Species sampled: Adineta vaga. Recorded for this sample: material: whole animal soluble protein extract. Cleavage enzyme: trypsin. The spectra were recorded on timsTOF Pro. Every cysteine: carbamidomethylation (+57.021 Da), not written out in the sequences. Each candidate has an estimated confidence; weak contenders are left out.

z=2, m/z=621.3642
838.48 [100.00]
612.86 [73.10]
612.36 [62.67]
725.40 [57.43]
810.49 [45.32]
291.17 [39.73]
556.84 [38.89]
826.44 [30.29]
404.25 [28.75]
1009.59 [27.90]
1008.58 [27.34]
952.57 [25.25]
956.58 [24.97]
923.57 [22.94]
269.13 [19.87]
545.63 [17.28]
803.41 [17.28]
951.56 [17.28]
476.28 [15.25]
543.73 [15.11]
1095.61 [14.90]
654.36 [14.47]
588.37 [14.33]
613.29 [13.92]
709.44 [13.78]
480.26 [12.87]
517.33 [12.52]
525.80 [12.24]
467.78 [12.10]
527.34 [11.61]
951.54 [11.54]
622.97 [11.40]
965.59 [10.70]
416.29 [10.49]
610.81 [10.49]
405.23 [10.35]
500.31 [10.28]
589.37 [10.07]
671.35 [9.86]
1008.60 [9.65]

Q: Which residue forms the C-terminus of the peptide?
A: Residue: lysine (K).

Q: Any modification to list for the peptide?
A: No, none to report.

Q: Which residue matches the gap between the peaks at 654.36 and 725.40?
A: A gap of 71.04 fits alanine (A), residue mass 71.04.

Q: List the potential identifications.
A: ERPSIAAIIGSK
Posterior probability: 99%

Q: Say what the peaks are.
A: 269.13 is b2-NH3, 291.17 is y3, 404.25 is y4, 476.28 is b9++, 500.31 is y5-NH3, 517.33 is y5, 556.84 is y11++, 588.37 is y6, 612.36 is parent-H2O++, 612.86 is parent-NH3++, 654.36 is b6, 725.40 is b7, 810.49 is a8, 838.48 is b8, 923.57 is a9, 951.56 is b9, 956.58 is y10, 1008.58 is b10, 1009.59 is b10 isotope, 1095.61 is b11

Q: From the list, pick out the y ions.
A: y3, y4, y5, y6, y10 and y11.

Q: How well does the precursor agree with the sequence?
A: Computed m/z 621.3642, giving -0.1 ppm error.